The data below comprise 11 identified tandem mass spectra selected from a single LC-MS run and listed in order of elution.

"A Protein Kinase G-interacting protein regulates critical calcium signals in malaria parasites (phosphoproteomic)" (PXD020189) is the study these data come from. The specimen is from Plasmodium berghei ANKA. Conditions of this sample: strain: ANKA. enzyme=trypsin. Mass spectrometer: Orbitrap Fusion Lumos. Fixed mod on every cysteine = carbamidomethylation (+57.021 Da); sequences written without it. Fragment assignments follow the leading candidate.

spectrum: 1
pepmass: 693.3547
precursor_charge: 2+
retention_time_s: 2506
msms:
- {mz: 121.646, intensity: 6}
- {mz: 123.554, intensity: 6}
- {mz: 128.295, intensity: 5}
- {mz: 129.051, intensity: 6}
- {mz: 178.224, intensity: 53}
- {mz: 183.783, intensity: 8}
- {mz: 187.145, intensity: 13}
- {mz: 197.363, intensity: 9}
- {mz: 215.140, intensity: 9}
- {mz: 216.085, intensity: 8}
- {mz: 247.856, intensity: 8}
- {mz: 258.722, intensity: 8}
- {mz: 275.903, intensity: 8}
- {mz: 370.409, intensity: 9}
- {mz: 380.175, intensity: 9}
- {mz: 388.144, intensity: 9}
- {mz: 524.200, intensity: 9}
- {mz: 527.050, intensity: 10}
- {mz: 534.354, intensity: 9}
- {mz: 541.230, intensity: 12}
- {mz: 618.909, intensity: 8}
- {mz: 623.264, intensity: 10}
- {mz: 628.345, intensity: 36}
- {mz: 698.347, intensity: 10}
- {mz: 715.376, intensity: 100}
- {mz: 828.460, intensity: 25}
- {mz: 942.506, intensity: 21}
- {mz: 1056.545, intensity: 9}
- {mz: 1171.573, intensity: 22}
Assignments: a2 = 187.145; b2 = 215.140; b5-NH3 = 541.230; y5 = 628.345; y6-NH3 = 698.347; y6 = 715.376; y7 = 828.460; y8 = 942.506; y9 = 1056.545; y10 = 1171.573
Matches:
1. ITDNNISPIENR [very high]
Chemical formula: C57H96N18O22
Monoisotopic mass: 1384.6947 Da
Observed mass: 1384.695 Da

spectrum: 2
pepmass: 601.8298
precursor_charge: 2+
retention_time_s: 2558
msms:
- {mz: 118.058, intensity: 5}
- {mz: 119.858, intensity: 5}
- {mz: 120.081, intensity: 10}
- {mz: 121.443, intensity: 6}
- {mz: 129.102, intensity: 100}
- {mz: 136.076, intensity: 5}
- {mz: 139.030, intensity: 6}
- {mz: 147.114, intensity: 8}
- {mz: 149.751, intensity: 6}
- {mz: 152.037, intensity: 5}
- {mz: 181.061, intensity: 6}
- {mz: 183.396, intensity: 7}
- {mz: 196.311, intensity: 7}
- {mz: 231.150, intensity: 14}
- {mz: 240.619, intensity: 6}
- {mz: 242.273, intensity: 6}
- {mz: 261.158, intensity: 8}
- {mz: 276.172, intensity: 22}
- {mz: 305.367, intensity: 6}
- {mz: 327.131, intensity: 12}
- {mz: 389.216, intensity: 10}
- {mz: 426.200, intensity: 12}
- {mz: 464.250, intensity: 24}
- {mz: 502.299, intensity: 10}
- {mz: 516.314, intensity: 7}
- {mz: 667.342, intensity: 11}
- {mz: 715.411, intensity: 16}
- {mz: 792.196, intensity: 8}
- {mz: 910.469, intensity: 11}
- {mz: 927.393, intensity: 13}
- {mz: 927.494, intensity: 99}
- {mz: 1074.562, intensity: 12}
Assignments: immonium F = 120.081; y1-H2O = 129.102; y1 = 147.114; y2 = 261.158; b2 = 276.172; PDN internal = 327.131; y3 = 389.216; PDNV internal = 426.200; y8^2+ = 464.250; y4 = 502.299; PDNVLQ internal = 667.342; y6 = 715.411; y8-NH3 = 910.469; y8 = 927.494; y9 = 1074.562
Matches:
1. KFPDNVLQNK [very high]
Chemical formula: C54H87N15O16
Monoisotopic mass: 1201.6455 Da
Observed mass: 1201.645 Da

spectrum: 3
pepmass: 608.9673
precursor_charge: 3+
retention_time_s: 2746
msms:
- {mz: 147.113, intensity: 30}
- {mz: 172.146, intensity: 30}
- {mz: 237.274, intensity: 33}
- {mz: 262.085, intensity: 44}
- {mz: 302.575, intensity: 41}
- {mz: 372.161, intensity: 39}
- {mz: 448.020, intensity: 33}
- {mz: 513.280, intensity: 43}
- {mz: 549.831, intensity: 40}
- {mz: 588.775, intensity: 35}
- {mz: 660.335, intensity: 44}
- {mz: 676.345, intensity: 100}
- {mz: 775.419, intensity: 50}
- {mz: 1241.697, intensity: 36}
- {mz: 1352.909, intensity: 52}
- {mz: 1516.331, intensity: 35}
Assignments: y1 = 147.113; b4 = 513.280; y6 = 660.335; b5 = 676.345; b6 = 775.419
Matches:
1. RIENYVFNEENVGNK [high]
Chemical formula: C79H121N23O27
Monoisotopic mass: 1823.8802 Da
Observed mass: 1823.880 Da

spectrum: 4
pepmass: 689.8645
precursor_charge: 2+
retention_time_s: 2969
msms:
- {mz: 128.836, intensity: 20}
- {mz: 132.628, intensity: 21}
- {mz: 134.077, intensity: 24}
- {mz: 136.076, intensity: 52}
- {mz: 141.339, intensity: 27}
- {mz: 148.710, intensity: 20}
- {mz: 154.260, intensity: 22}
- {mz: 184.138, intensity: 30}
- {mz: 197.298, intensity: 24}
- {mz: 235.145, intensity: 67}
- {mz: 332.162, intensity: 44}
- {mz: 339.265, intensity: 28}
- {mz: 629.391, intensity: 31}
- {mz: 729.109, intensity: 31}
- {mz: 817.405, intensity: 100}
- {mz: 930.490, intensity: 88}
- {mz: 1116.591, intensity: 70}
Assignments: immonium Y = 136.076; a2 = 235.145; b3-H2O = 332.162; y7 = 817.405; y8 = 930.490; y10 = 1116.591
Matches:
1. VYSVLGNEQIEK [high]
Chemical formula: C61H99N15O21
Monoisotopic mass: 1377.7140 Da
Observed mass: 1377.714 Da

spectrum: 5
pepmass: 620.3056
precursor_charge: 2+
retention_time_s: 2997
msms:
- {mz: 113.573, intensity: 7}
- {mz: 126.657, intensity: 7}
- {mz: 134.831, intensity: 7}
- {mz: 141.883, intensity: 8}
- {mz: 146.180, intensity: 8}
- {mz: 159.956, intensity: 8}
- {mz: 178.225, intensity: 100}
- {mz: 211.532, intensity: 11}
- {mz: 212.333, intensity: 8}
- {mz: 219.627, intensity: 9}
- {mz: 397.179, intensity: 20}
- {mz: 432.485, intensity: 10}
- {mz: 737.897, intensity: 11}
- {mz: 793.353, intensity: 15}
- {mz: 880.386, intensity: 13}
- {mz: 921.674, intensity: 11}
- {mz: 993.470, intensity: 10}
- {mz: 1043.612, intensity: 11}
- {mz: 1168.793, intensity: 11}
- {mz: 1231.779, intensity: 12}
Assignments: y7^2+ = 397.179; y7 = 793.353; y8 = 880.386; y9 = 993.470
Matches:
1. VFLSPSTDSMR [high]
Chemical formula: C53H86N14O18S
Monoisotopic mass: 1238.5965 Da
Observed mass: 1238.597 Da

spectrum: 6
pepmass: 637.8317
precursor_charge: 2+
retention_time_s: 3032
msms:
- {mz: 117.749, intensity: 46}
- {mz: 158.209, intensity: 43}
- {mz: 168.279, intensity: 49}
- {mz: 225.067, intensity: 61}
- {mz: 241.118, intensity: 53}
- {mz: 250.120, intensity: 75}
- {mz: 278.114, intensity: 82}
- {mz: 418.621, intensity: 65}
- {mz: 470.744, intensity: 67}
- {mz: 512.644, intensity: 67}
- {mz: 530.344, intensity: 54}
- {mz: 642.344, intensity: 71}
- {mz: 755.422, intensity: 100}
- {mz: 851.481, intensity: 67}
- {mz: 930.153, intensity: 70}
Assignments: a2 = 250.120; b2 = 278.114; y5 = 642.344; y6 = 755.422; y7-NH3 = 851.481
Matches:
1. NYEIILNHMK [high]
Chemical formula: C57H91N15O16S
Monoisotopic mass: 1273.6489 Da
Observed mass: 1273.649 Da

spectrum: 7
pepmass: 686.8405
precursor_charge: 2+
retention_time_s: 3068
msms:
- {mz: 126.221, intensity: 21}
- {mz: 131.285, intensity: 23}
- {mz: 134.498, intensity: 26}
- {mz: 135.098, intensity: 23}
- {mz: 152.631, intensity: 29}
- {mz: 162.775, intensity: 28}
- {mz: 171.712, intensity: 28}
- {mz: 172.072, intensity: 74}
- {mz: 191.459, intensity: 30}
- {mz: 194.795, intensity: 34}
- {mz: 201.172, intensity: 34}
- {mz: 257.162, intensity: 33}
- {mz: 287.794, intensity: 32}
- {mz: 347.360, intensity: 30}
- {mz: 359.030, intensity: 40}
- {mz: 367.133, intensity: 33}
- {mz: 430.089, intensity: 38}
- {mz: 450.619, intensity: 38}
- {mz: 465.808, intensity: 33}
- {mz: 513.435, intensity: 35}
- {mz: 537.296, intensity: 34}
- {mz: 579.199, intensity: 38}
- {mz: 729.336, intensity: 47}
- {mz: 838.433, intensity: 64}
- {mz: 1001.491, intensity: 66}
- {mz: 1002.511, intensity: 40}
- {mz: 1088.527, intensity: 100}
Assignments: b2 = 172.072; a3 = 257.162; y4 = 537.296; y7 = 838.433; y8 = 1001.491; y9 = 1088.527
Matches:
1. GNISYDSVYNIK [high]
Chemical formula: C61H93N15O21
Monoisotopic mass: 1371.6670 Da
Observed mass: 1371.666 Da

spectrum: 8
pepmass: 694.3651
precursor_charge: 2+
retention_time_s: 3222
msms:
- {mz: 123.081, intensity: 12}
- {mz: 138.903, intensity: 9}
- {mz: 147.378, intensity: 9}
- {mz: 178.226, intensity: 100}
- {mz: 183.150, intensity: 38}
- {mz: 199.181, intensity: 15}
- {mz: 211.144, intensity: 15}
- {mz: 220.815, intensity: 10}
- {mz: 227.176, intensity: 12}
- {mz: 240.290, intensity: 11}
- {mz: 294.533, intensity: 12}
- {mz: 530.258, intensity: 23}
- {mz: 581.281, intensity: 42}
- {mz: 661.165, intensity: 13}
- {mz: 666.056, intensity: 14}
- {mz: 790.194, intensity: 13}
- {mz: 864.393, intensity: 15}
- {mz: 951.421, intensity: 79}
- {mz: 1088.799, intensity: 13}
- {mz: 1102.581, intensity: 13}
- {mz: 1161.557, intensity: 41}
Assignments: LP-CO internal = 183.150; a2 = 199.181; LP internal = 211.144; b2 = 227.176; y4 = 530.258; y10^2+ = 581.281; y7 = 864.393; y8 = 951.421; y10 = 1161.557
Matches:
1. LLPLSGNYPEER [high]
Chemical formula: C62H98N16O20
Monoisotopic mass: 1386.7143 Da
Observed mass: 1386.716 Da

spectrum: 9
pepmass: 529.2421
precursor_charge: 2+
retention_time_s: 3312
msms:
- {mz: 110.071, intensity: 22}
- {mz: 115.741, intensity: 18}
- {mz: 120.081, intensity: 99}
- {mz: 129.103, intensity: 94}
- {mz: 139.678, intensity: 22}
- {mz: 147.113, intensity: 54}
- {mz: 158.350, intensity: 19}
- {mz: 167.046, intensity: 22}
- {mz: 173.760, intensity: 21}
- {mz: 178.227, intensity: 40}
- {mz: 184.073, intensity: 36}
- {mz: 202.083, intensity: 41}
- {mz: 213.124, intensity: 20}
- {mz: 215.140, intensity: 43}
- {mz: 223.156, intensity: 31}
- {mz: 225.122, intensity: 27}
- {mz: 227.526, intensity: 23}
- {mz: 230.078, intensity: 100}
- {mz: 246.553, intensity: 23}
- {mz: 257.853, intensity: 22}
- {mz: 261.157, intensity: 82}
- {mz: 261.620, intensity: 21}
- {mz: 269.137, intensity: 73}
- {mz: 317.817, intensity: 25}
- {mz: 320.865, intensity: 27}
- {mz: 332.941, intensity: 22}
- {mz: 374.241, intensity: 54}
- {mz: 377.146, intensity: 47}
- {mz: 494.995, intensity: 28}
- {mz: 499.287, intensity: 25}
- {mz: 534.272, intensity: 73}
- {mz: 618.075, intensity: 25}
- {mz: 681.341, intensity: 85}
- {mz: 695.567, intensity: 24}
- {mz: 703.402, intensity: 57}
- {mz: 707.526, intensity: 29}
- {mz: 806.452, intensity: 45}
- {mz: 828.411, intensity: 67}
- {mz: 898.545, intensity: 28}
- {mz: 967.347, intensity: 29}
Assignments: immonium F = 120.081; y1-H2O = 129.103; y1 = 147.113; a2 = 202.083; b2 = 230.078; y2 = 261.157; y3 = 374.241; b3 = 377.146; y4 = 534.272; y5 = 681.341; y6 = 828.411
Matches:
1. NDFFCLNK [very high]
Chemical formula: C47H68N12O14S
Monoisotopic mass: 1056.4699 Da
Observed mass: 1056.470 Da

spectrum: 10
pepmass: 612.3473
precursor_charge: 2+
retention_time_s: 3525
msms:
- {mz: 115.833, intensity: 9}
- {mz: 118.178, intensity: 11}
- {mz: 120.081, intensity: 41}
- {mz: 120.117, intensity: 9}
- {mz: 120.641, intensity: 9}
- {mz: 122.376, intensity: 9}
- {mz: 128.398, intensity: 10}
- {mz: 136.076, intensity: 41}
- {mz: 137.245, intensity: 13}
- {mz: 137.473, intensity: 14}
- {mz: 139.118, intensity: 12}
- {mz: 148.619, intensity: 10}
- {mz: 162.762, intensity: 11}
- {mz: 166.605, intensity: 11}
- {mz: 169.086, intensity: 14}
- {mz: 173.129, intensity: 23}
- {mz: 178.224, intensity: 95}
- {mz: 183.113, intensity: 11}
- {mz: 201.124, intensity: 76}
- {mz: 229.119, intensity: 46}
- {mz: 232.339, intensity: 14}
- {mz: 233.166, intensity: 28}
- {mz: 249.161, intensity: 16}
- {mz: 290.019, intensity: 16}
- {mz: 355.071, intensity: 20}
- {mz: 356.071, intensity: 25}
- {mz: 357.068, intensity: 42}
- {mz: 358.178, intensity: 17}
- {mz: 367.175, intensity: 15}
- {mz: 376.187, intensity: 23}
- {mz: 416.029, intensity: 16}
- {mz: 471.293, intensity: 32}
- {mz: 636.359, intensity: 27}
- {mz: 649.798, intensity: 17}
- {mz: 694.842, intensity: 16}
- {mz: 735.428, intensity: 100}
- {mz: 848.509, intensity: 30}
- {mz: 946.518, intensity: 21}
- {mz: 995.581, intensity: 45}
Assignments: immonium F = 120.081; a2 = 201.124; b2 = 229.119; b3-H2O = 358.178; b3 = 376.187; y6 = 636.359; y7 = 735.428; y8 = 848.509; y9 = 995.581
Matches:
1. EVFIVTSSLTK [high]
Chemical formula: C56H94N12O18
Monoisotopic mass: 1222.6809 Da
Observed mass: 1222.680 Da

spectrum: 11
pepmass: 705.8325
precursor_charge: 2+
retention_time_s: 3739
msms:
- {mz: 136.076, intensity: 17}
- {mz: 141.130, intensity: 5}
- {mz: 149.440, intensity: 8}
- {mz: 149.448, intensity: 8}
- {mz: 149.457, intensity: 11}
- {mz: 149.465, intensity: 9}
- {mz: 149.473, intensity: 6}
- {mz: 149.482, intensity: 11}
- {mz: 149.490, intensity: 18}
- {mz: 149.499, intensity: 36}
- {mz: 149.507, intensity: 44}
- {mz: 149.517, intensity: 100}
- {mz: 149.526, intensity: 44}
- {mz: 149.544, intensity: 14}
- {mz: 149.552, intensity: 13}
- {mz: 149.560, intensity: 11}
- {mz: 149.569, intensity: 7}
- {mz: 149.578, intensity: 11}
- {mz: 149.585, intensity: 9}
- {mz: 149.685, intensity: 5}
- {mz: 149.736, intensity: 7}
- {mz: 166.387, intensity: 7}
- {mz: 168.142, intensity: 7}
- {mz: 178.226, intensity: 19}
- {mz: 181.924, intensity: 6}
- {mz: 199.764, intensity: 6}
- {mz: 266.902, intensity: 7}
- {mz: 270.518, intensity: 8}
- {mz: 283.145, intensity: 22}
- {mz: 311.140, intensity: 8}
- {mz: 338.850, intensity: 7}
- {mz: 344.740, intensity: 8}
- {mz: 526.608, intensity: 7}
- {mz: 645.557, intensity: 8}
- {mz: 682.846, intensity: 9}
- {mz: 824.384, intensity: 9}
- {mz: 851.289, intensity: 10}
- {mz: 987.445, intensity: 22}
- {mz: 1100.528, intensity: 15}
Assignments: immonium Y = 136.076; a2 = 283.145; b2 = 311.140; y8 = 824.384; y9 = 987.445; y10 = 1100.528
Matches:
1. YFIYDDSFVGGK [high]
Chemical formula: C68H91N13O20
Monoisotopic mass: 1409.6503 Da
Observed mass: 1409.650 Da